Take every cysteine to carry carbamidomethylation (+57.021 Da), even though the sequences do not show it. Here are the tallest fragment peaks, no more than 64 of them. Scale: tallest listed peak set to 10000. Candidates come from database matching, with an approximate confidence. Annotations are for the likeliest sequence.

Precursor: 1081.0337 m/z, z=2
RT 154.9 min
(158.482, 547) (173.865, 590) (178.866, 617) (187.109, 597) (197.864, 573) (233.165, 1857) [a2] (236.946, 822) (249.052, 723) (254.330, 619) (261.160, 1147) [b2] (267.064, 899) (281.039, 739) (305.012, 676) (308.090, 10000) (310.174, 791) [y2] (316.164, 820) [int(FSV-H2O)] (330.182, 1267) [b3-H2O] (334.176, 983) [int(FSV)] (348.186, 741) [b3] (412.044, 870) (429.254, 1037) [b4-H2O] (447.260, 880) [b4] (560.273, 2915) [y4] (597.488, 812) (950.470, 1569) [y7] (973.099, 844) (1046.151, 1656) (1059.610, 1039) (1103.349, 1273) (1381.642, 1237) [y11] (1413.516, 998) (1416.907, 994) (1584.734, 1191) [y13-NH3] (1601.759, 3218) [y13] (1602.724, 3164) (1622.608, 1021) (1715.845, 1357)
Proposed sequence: IFSVLGYSNMVNYISYYK 90%
Modifications: none | Monoisotopic mass: 2160.0602 Da | Mass error: -3.4 ppm | Explained intensity: 38% | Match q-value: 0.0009 | Protein match: Putative vitellogenin-2 (A0A4D5RG15) | Precursor neutral mass: 2160.053 Da | Residues the ladder does not order: I1-F2, G6-Y7, S8-V11, N12-I14, S15-Y16, Y17-K18

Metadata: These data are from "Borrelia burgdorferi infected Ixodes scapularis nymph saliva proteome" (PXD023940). Saliva collected into 2% pilocarpine-PBS; about 2 µg protein digested in-solution with trypsin in 2 M urea, reduced with TCEP, alkylated with iodoacetamide; nanoflow LC-MS/MS on a Q Exactive; spectral counting (NSAF). Sample details: organism: Ixodes scapularis; material: saliva. Cleavage enzyme: trypsin. The mass spectrometer was Q Exactive.